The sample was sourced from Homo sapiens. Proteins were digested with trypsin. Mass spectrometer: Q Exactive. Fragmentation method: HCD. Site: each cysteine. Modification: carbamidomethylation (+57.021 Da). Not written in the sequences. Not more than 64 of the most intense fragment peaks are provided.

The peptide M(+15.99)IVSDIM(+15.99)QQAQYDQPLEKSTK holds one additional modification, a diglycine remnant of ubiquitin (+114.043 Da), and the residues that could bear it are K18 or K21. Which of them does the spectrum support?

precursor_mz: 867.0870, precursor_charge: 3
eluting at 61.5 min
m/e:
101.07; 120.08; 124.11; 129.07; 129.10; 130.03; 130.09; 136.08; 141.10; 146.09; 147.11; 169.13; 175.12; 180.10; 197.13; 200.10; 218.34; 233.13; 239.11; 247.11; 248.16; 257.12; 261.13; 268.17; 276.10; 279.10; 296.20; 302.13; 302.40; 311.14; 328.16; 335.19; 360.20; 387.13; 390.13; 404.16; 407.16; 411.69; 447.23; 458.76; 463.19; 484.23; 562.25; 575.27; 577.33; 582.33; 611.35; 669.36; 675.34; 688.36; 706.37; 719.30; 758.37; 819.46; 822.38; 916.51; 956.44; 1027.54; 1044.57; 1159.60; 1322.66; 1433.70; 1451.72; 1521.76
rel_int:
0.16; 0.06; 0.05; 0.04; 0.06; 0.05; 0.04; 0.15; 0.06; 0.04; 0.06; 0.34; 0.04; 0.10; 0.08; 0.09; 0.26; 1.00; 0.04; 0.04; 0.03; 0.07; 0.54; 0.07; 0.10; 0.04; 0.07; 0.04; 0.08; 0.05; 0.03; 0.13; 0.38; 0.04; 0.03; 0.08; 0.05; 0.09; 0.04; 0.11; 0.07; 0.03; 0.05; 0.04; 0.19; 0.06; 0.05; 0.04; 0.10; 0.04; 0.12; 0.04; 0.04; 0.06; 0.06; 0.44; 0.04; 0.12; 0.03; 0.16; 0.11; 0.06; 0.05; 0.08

Ion evidence (y1 at 147.11, y2 at 248.16 and y3 at 335.19) fits K18, not K21. K18 is the modified position, so the peptide reads M(+15.99)IVSDIM(+15.99)QQAQYDQPLEK(+114.04)STK.

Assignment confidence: 0.99
Peak annotations: 147.11 (y1), 248.16 (y2), 335.19 (y3), 577.33 (y4), 706.37 (y5), 819.46 (y6), 916.51 (y7), 458.76 (y7(2+)), 1044.57 (y8), 1159.60 (y9), 1322.66 (y10), 1521.76 (y12), 261.13 (b2), 360.20 (b3), 447.23 (b4), 562.25 (b5), 675.34 (b6), 822.38 (b7), 129.10 (y1-H2O), 130.09 (y1-NH3), 688.36 (y5-H2O), 1027.54 (y8-NH3), 1433.70 (y11-NH3), 197.13 (b2-CH4SO), 296.20 (b3-CH4SO), 611.35 (b6-CH4SO), 758.37 (b7-CH4SO), 233.13 (a2), 200.10 (internal QA), 257.12 (internal QQ), 276.10 (internal M(+15.99)Q), 279.10 (internal YD), 302.13 (internal VSD), 328.16 (internal QQA), 404.16 (internal M(+15.99)QQ), 407.16 (internal QYD), 463.19 (internal SDIM(+15.99)), 582.33 (internal PLEK(+114.04)), 669.36 (internal PLEK(+114.04)S), 101.07 (immonium Q), 136.08 (immonium Y)